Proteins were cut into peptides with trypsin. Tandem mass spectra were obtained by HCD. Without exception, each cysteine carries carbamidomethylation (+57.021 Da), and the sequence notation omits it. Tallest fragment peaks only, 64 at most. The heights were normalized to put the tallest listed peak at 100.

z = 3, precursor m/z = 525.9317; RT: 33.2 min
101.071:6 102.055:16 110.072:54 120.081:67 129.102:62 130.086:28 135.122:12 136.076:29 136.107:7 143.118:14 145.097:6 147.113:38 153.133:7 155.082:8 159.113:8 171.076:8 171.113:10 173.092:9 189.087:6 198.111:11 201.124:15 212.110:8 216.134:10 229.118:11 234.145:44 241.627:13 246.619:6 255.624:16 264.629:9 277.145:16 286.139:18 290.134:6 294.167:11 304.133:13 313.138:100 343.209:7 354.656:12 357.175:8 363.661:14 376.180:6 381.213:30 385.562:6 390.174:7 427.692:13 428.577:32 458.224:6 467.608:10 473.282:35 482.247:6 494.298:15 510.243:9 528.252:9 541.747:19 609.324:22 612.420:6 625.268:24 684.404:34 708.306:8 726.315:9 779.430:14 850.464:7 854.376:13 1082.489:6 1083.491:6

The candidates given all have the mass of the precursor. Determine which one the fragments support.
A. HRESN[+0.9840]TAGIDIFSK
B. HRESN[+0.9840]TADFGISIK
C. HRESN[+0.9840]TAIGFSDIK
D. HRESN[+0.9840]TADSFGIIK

A. Tally of matched b and y ions: 19 for A, 11 for B, 12 for C and 11 for D.

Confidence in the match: 0.99
Peak labels:
ion	m/z
E immonium	102.055
H immonium	110.072
F immonium	120.081
y1-H2O	129.102
y1-NH3	130.086
int GI-CO	143.118
int TA-CO	145.097
y1	147.113
int TA-H2O	155.082
int GI	171.113
int TA	173.092
int ID-CO	201.124
b3++	212.110
y2-H2O	216.134
int ID	229.118
y2	234.145
b4-H2O++	246.619
b4++	255.624
int GID	286.139
b2	294.167
b5-H2O++	304.133
b5++	313.138
b6-H2O++	354.656
int AGID	357.175
b6++	363.661
y3	381.213
b7-H2O++	390.174
b8++	427.692
a4	482.247
y4	494.298
b4	510.243
b10++	541.747
y5	609.324
b5	625.268
b6-H2O	708.306
b6	726.315
y7	779.430
y8	850.464
b8	854.376
b10	1082.489
b10 isotope	1083.491